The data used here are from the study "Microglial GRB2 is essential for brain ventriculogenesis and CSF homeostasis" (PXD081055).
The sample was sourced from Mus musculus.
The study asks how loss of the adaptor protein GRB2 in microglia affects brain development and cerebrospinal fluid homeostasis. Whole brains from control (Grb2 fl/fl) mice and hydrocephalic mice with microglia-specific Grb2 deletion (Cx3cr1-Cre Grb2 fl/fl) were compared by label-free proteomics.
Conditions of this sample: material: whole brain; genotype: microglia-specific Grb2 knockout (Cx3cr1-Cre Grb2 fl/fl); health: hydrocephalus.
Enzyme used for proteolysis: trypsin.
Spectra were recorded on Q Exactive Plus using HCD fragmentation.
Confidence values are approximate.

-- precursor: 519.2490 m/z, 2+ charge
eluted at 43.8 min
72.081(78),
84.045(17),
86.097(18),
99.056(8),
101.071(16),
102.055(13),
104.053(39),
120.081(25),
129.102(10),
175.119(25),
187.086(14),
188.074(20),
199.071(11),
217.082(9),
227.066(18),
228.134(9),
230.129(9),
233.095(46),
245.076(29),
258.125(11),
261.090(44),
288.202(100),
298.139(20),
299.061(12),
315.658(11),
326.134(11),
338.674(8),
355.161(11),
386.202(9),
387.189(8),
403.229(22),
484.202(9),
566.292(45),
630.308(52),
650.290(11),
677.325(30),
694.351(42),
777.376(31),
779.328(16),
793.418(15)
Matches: {"EDVQYDLR": "near certain"}
Calculated monoisotopic mass: 1036.4825 Da
Share of listed intensity explained: 55%
Organism: Mus musculus
Measured neutral mass: 1036.483 Da
Stretches of unproven order: E1-D2
Peaks accounted for:
72.081,imm V
84.045,imm E-H2O
86.097,imm L/I
101.071,imm Q
102.055,a1+
175.119,y1+
217.082,a2+
227.066,b2-H2O+
228.134,int VQ
245.076,b2+
288.202,y2+
326.134,b3-H2O+
338.674,y5-H2O++
386.202,y3-NH3+
403.229,y3+
566.292,y4+
677.325,y5-NH3+
694.351,y5+
793.418,y6+